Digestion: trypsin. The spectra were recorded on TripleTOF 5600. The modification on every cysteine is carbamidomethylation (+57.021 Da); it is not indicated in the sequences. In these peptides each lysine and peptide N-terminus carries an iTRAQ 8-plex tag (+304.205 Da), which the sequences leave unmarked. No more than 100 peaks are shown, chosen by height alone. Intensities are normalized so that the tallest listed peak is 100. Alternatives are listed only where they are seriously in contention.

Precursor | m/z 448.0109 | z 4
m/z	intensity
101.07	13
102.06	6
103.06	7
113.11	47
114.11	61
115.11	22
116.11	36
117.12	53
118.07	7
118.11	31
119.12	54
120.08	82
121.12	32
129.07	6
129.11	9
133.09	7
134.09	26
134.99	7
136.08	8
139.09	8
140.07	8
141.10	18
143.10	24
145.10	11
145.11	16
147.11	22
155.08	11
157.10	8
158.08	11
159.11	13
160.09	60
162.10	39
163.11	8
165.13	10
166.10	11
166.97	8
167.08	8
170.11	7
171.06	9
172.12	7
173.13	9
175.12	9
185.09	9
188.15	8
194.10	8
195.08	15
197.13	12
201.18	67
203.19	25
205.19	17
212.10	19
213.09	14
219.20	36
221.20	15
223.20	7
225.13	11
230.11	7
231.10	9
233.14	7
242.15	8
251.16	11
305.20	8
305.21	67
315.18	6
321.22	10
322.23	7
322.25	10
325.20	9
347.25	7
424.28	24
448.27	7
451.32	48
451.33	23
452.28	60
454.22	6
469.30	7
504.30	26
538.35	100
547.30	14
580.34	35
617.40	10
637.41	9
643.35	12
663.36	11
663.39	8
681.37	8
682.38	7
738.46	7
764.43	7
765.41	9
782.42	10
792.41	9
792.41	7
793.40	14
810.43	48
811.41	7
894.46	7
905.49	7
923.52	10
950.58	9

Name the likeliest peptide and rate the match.
FQTEIQTVSK, 99%

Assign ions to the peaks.
mz,ion
113.11,reporter
114.11,reporter
115.11,reporter
116.11,reporter
117.12,reporter
118.11,reporter
119.12,reporter
121.12,reporter
424.28,a1
451.32,y1
452.28,b1
538.35,y2
580.34,b2
637.41,y3
738.46,y4
792.41,b4-18
793.40,b4-17
810.43,b4
905.49,b5-18
923.52,b5